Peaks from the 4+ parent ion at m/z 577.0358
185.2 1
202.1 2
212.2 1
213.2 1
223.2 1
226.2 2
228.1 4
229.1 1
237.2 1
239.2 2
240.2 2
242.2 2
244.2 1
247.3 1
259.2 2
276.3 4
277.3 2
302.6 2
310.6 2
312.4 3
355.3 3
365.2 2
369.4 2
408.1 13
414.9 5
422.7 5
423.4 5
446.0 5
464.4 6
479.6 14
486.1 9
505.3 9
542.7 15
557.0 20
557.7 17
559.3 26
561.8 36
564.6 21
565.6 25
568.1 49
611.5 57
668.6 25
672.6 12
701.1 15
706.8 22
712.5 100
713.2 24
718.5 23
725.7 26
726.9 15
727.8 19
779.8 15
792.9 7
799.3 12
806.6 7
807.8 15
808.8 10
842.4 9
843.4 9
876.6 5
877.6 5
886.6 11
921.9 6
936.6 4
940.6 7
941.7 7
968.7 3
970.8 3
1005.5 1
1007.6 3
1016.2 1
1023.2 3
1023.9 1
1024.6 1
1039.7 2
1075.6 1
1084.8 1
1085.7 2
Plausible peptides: {"[+57.0215]-IGVHASSFNNPTFTEEQNKK": "70%", "IGVH[+57.0215]ASSFNNPTFTEEQNKK": "10%"}
Precursor neutral mass: 2304.114 Da
Marked peaks, taking the likeliest candidate:
y7 876.6
y10^2 611.5
y10^3 408.1
y11^2 668.6
y12^2 725.7
y13^2 799.3
y14^2 842.4
y14^3 561.8
y19^3 712.5
b2 228.1
b4 464.4
b7^2 355.3
b9^2 486.1
b10^2 542.7

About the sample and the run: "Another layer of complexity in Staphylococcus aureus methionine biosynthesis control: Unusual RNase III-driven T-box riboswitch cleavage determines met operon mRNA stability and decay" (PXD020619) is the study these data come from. The sample under study is from Staphylococcus aureus subsp. aureus str. Newman. Recorded for this sample: strain: Newman; material: cells; medium: chemically defined medium without methionine; treatment: methionine addition after methionine deprivation; dose: 10 mM methionine. Digestion was done with trypsin. Fragment masses are of low resolution, good to about 0.5 m/z.